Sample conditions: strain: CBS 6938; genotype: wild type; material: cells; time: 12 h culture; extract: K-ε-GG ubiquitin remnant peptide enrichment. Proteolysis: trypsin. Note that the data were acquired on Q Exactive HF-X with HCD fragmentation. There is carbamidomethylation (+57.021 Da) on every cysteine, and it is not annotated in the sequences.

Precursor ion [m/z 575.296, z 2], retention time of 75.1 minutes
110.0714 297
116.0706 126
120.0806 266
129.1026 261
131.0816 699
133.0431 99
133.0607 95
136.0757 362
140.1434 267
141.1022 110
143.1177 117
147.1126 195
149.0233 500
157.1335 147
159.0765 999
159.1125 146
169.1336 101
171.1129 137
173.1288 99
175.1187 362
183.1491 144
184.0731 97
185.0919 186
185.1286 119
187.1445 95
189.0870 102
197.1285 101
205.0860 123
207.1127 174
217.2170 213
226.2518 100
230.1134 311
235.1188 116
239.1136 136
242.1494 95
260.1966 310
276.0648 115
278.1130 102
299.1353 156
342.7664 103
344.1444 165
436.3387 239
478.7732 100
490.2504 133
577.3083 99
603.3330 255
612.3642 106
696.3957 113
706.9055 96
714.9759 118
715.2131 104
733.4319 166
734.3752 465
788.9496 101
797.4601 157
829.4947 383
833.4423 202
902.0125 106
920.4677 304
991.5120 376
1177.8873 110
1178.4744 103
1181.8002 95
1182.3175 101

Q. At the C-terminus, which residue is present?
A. That is lysine (K).

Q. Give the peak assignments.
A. y1 at 147.1126, y2 at 260.1966, y4 at 490.2504, y5 at 603.3330, y6 at 734.3752, y7 at 833.4423, y8 at 920.4677, y9 at 991.5120, b2 at 159.0765, b3 at 230.1134, y1-18 at 129.1026, b4-18 at 299.1353, a2 at 131.0816, internal-IDD at 344.1444

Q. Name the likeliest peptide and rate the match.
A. SAASVMIDDLK
Est. probability: 0.99

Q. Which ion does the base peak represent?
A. The signal at m/z 159.0765 is annotated b2: the first 2 residues (SA), charge 1+.